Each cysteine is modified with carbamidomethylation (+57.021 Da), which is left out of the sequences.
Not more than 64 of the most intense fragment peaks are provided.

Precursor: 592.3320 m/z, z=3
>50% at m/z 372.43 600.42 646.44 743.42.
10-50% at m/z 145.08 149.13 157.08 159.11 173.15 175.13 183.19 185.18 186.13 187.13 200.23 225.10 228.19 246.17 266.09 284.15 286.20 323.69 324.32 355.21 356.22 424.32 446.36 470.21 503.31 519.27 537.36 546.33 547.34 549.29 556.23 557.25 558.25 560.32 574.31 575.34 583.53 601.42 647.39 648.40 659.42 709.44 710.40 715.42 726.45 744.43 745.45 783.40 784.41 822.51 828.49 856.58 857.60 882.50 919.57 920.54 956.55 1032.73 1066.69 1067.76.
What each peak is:
ion	m/z
a2	145.08
b2	173.15
y1	175.13
b3	286.20
y6²⁺	323.69
b7²⁺	355.21
y7²⁺	372.43
y5	549.29
y6	646.44
y6 isotope	647.39
b7	709.44
b7 isotope	710.40
y7-NH3	726.45
y7	743.42
y7 isotope	744.43
y8	856.58
y8 isotope	857.60
b9	919.57
b9 isotope	920.54
b10	1032.73
y10	1066.69
y10 isotope	1067.76
Proposed sequence: TALASHQPILPPSVSTR - 0.99
Mods: none; Chemical formula: C78H131N23O24; Share of listed intensity explained: 46%; Bond coverage: 8 of 16; Source protein: Uncharacterized protein (Tb03.25B21.124, Q57XJ6); Organism: Trypanosoma brucei; Neutral mass: 1773.974 Da; Residues the ladder does not order: T1-A2, A4-Q7, P8-I9, S13-T16

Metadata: Sample organism: Trypanosoma brucei. The sample: strain: procyclic form 29-13; material: mitochondrial extract; extract: streptavidin pulldown of biotinylated proteins; genotype: RESC6-TurboID, RESC14 RNAi. Proteolysis was carried out with trypsin. Note that the data were acquired on Orbitrap Fusion Lumos with HCD fragmentation. Fragment m/z values are accurate only to about 0.5.